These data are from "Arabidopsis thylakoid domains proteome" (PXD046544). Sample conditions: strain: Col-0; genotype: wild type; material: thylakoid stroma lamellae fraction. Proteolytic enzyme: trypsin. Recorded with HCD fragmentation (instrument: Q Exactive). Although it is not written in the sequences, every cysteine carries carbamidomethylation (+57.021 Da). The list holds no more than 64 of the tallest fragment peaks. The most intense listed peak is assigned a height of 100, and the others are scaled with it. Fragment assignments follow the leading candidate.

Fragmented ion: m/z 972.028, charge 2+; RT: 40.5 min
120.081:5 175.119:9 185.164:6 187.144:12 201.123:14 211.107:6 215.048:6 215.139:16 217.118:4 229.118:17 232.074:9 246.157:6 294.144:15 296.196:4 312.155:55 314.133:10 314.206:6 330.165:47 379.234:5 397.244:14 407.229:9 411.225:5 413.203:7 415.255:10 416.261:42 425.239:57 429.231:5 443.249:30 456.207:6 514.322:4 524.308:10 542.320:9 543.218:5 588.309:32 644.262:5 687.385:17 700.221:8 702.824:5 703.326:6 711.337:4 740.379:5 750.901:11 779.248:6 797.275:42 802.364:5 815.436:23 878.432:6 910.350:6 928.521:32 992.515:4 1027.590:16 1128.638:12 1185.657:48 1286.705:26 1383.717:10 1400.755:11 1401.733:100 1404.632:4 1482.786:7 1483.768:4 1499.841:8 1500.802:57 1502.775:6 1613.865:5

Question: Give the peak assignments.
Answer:
* 175.119 = y1+
* 187.144 = internal TI-CO
* 201.123 = a2+
* 211.107 = b2-H2O+
* 215.139 = internal TI
* 229.118 = b2+
* 246.157 = y2+
* 296.196 = internal VTI-H2O
* 312.155 = b3-H2O+
* 314.206 = internal VTI
* 330.165 = b3+
* 415.255 = a4+
* 416.261 = y4+
* 425.239 = b4-H2O+
* 429.231 = internal TIVN[+0.9840]
* 443.249 = b4+
* 514.322 = a5+
* 524.308 = b5-H2O+
* 542.320 = b5+
* 588.309 = y6+
* 740.379 = b7-H2O+
* 750.901 = y15++
* 815.436 = y8+
* 928.521 = y9+
* 1027.590 = y10+
* 1128.638 = y11+
* 1185.657 = y12+
* 1286.705 = y13+
* 1383.717 = y14-H2O+
* 1401.733 = y14+
* 1482.786 = y15-H2O+
* 1483.768 = y15-NH3+
* 1500.802 = y15+

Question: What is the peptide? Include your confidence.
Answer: EVTIVN[+0.9840]TGTVLQVGDGIAR
Probability correct: 99%

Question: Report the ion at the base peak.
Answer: At m/z 1401.733 the ion is y14+, which denotes the last 14 residues (NTGTVLQVGDGIAR), charge 1+.

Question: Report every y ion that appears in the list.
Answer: y1, y2, y4, y6, y8, y9, y10, y11, y12, y13, y14 and y15.